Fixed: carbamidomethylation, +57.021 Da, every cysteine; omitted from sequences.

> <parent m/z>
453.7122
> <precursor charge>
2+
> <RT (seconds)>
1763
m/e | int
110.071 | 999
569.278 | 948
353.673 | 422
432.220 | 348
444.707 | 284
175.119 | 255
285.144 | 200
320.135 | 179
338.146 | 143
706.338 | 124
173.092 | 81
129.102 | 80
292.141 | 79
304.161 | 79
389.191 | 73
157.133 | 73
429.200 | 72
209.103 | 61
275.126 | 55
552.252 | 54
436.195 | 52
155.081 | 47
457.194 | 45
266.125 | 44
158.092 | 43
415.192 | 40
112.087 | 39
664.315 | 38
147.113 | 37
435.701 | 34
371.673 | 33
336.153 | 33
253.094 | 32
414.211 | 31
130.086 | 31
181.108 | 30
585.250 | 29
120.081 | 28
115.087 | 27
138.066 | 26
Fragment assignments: 110.071 = imm(H) | 112.087 = imm(R-NH3) | 158.092 = y1-NH3 | 173.092 = a2 | 175.119 = y1 | 181.108 = int(AH-CO) | 209.103 = int(AH) | 266.125 = int(HQ) | 275.126 = int(HH) | 285.144 = y4++ | 304.161 = y2 | 320.135 = b3-H2O | 338.146 = b3 | 353.673 = y5++ | 389.191 = y6++ | 414.211 = y3-H2O | 415.192 = y3-NH3 | 432.220 = y3 | 444.707 = precursor-H2O++ | 457.194 = b4-H2O | 552.252 = y4-NH3 | 569.278 = y4 | 585.250 = b5-H2O | 706.338 = y5
Match: EAHHQER
ID confidence: 99%
Molecular formula: C36H55N15O13
Calculated mass: 905.4104 Da
Error: -0.6 ppm
Matched intensity: 86%
Backbone bonds with an ion: 6 of 6
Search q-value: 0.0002
Measured neutral mass: 905.410 Da
Peptide ends: one end was not made by the enzyme
Order taken from the database: none

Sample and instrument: The proteins had been digested by trypsin. Note that the data were acquired on Orbitrap Exploris 480 with HCD fragmentation.